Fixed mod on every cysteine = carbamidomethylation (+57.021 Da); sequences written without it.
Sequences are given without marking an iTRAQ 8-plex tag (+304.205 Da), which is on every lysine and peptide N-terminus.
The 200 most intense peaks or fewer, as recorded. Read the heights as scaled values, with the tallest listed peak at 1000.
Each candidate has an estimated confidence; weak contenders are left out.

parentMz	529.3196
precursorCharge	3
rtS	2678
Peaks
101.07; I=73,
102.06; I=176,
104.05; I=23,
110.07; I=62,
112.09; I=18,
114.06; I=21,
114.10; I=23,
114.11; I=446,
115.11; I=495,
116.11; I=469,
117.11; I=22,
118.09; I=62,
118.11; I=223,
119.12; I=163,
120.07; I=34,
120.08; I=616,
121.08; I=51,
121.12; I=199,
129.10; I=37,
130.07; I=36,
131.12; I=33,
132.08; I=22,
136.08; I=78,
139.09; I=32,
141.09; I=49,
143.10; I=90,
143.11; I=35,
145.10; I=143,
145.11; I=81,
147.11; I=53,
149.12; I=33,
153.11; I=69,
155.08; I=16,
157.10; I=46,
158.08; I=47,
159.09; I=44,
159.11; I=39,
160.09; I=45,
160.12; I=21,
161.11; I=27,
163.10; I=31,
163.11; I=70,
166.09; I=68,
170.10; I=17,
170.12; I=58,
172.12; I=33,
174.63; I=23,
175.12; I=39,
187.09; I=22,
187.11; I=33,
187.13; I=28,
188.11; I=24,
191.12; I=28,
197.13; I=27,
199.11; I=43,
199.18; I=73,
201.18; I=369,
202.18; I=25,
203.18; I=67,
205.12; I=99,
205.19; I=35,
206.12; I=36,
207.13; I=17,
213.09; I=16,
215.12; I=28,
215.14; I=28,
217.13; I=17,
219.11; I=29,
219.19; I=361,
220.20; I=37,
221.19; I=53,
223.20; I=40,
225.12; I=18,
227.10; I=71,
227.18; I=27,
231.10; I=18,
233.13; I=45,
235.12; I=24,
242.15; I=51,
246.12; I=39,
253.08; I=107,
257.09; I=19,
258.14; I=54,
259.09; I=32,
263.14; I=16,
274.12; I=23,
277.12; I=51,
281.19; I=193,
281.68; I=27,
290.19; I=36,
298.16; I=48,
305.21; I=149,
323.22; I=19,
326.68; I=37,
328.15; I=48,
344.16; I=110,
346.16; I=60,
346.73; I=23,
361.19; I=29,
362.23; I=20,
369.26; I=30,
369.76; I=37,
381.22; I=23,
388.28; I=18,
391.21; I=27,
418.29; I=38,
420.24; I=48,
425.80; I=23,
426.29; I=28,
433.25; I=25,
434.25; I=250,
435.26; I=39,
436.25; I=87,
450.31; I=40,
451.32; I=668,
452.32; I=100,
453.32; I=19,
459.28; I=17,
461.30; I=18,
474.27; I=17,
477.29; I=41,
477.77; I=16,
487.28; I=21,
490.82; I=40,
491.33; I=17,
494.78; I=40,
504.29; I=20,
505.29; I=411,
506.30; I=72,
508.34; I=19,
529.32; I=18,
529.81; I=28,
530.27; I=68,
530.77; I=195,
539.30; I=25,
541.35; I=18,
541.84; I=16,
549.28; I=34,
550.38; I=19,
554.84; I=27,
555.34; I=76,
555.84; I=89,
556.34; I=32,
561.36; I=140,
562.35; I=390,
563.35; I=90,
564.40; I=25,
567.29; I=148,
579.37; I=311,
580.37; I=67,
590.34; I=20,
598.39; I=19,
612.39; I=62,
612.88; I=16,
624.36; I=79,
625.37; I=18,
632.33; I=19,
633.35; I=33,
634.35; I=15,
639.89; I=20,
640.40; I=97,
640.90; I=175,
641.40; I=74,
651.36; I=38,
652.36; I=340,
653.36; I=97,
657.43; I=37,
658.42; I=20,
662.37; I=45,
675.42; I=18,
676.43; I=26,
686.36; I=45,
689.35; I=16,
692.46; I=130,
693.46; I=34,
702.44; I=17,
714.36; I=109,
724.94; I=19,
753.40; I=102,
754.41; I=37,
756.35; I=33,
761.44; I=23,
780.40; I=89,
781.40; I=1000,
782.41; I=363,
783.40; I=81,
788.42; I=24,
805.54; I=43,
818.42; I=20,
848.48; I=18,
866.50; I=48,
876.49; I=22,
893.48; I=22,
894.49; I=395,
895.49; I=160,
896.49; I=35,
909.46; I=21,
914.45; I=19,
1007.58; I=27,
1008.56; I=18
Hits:
1) EAFELLQK, probability 99%
Mods: only the fixed ones | Calculated mass: 1584.9337 Da | Share of listed intensity explained: 51% | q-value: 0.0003 | Source protein: Uncharacterized protein (C7M84_007933, A0A3R7SSY1) | Location: 157-164 | Species: Penaeus vannamei | Observed mass: 1584.937 Da
Peak assignments: 451.32 [y1]; 579.37 [y2]; 290.19 [y2++]; 692.46 [y3]; 346.73 [y3++]; 805.54 [y4]; 434.25 [b1]; 505.29 [b2]; 652.36 [b3]; 781.40 [b4]; 894.49 [b5]; 1007.58 [b6]; 561.36 [y2-H2O]; 562.35 [y2-NH3]; 487.28 [b2-H2O]; 477.29 [a2]; 624.36 [a3]; 753.40 [a4]; 191.12 [internal AF-CO]; 199.18 [internal LL-CO]; 219.11 [internal AF]; 227.18 [internal LL]; 242.15 [internal LQ]; 277.12 [internal FE]; 101.07 [imm(Q)]; 102.06 [imm(E)]; 114.10 [reporter]; 114.11 [reporter]; 115.11 [reporter]; 116.11 [reporter]; 117.11 [reporter]; 118.11 [reporter]; 119.12 [reporter]; 121.12 [reporter]; 435.26 [b1 M+1]; 452.32 [y1 M+1]; 506.30 [b2 M+1]; 563.35 [y2-NH3 M+1]; 580.37 [y2 M+1]; 625.37 [a3 M+1]; 653.36 [b3 M+1]; 693.46 [y3 M+1]; 754.41 [a4 M+1]; 782.41 [b4 M+1]; 783.40 [b4 M+2]; 895.49 [b5 M+1]; 896.49 [b5 M+2]

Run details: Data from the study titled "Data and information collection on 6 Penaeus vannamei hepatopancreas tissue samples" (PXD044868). The sample was obtained from Penaeus vannamei. Sample details: material: hepatopancreas; treatment: white spot syndrome virus infection; time: 12 h post infection. The proteins were cleaved with trypsin. Run on Q Exactive HF.